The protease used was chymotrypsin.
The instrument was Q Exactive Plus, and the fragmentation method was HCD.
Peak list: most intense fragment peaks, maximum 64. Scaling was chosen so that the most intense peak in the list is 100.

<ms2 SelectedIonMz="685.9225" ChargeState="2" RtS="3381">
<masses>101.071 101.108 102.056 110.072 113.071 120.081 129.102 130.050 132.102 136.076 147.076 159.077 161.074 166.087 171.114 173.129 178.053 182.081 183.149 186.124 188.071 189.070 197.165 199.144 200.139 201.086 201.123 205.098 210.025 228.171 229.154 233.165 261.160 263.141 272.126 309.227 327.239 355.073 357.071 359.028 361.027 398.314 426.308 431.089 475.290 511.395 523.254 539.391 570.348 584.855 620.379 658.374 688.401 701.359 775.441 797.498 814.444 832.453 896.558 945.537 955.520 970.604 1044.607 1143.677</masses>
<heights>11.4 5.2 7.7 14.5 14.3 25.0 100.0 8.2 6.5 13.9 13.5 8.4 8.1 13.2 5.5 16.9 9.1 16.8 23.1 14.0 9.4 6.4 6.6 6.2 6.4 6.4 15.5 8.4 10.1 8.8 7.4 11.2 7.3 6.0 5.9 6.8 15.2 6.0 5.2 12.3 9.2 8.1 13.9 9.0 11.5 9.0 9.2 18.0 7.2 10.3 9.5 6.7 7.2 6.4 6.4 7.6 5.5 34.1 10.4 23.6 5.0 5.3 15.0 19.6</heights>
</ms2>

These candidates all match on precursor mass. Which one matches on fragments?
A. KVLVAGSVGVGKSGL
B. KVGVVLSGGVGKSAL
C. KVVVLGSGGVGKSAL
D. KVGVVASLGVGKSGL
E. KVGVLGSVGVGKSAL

C, peptide KVVVLGSGGVGKSAL.

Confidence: very strong
Identified fragments: 132.102 is y_1+ +L, 475.290 is y_5+, 688.401 is y_8+ +GGV, 775.441 is y_9+ +S, 832.453 is y_10+ +G, 945.537 is y_11+ +L, 1044.607 is y_12+ +V, 1143.677 is y_13+ +V, 228.171 is b_2+ +KV, 327.239 is b_3+ +V, 426.308 is b_4+ +V, 539.391 is b_5+ +L, 896.558 is b_10+, 584.855 is b_13++ +GKS, 620.379 is b_14++ +A, 814.444 is y_10-H2O+, 309.227 is b_3-H2O+, 101.108 is a_1+, 398.314 is a_4+, 511.395 is a_5+